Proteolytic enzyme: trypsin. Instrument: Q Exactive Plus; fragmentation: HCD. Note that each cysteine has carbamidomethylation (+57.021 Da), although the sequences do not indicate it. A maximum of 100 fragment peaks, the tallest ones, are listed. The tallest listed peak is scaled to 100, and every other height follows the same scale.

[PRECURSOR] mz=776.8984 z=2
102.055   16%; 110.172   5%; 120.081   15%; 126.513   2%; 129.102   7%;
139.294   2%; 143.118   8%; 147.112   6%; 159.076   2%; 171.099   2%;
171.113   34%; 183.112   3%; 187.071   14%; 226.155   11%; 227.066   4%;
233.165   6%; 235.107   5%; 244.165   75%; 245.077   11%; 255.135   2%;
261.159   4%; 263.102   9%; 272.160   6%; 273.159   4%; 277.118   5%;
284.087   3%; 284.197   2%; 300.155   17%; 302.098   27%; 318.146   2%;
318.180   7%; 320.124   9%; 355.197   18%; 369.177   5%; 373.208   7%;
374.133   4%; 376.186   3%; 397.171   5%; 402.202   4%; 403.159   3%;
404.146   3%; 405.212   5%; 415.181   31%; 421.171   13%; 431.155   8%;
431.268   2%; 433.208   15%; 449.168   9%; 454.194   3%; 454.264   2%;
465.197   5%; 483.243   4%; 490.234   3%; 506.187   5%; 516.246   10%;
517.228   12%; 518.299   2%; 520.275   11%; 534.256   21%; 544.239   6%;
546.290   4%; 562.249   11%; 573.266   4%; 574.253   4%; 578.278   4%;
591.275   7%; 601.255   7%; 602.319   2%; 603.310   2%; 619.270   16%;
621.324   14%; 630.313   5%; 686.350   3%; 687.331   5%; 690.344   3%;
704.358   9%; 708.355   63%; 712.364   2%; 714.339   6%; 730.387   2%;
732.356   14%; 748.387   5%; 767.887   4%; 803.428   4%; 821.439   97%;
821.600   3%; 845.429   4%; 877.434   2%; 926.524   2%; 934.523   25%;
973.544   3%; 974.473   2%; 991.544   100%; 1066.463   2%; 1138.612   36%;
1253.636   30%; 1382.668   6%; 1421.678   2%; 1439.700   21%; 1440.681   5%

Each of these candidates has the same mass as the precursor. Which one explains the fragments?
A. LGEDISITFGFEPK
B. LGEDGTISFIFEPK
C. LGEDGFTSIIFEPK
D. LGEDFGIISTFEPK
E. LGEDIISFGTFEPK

D, that is, LGEDFGIISTFEPK.

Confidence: 0.99
Ion assignments: 102.055 = immonium E, 120.081 = immonium F, 129.102 = y_1-H2O, 143.118 = a_2, 147.112 = y_1, 159.076 = int GE-CO, 171.113 = b_2, 187.071 = int GE, 226.155 = y_2-H2O, 227.066 = int ED-H2O, 235.107 = int DF-CO, 244.165 = y_2, 245.077 = int ED, 263.102 = int DF, 272.160 = a_3, 277.118 = int FE, 284.087 = int GED-H2O, 284.197 = int GII, 300.155 = b_3, 302.098 = int GED, 318.180 = int FGI, 320.124 = int DFG, 355.197 = y_3-H2O, 373.208 = y_3, 397.171 = b_4-H2O, 415.181 = b_4, 433.208 = int DFGI, 449.168 = int GEDF, 465.197 = int STFE, 520.275 = y_4, 534.256 = a_5, 544.239 = b_5-H2O, 562.249 = b_5, 591.275 = a_6, 601.255 = b_6-H2O, 603.310 = y_5-H2O, 619.270 = b_6, 621.324 = y_5, 690.344 = y_6-H2O, 704.358 = a_7, 708.355 = y_6, 714.339 = b_7-H2O, 732.356 = b_7, 767.887 = prec-H2O 2+, 803.428 = y_7-H2O, 821.439 = y_7, 934.523 = y_8, 991.544 = y_9, 1138.612 = y_10, 1253.636 = y_11, 1439.700 = y_13